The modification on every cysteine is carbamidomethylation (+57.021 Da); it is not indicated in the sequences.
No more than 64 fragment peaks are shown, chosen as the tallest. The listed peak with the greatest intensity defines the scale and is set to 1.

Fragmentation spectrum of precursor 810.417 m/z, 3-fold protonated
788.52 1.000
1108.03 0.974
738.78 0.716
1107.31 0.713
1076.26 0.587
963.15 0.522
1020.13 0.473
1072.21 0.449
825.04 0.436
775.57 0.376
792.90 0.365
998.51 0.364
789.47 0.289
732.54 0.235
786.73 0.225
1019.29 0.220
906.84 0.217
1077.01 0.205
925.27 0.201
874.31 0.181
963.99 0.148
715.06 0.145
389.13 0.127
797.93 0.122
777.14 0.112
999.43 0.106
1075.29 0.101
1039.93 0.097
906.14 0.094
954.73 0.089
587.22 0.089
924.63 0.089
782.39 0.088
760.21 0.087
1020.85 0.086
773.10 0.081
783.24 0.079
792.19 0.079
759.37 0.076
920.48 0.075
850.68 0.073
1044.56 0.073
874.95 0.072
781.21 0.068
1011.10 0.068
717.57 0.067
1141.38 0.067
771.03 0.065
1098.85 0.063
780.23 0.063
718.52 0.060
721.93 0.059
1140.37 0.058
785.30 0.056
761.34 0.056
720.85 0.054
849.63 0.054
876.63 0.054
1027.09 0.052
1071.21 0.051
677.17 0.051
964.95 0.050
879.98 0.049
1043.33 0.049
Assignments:
- 738.78: y19^3+
- 775.57: y13^2+
- 781.21: b7
- 825.04: y14^2+
- 874.31: y15^2+
- 920.48: y7
- 924.63: b17-H2O^2+
- 925.27: y16^2+
- 998.51: y17^2+
- 1072.21: y18^2+
- 1108.03: y19^2+
ID: SQAM(ox)M(ox)TVVSQTEIAKDIFELR
P(correct): 99%
Calculated mass: 2428.1978 Da
Share of listed intensity explained: 32%
Backbone bonds with an ion: 8 of 20
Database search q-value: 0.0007
From protein: Dihydroorotate dehydrogenase B (NAD(+)), electron transfer subunit (pyrK, A0A2T5IL16)
Neutral mass: 2428.229 Da
Residues whose order the peaks leave open: S1-Q2, S9-A14, K15-R21

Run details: The sample was prepared from Trichococcus patagoniensis. The sample: strain: DSM 18806T; material: cells; treatment: growth at 0 °C; extract: French press lysate, in-gel tryptic digest; fraction: gel slice d. The proteins were cleaved with trypsin. Instrument: LTQ Orbitrap; fragmentation: CID. Expect fragment mass errors of up to 0.5 m/z.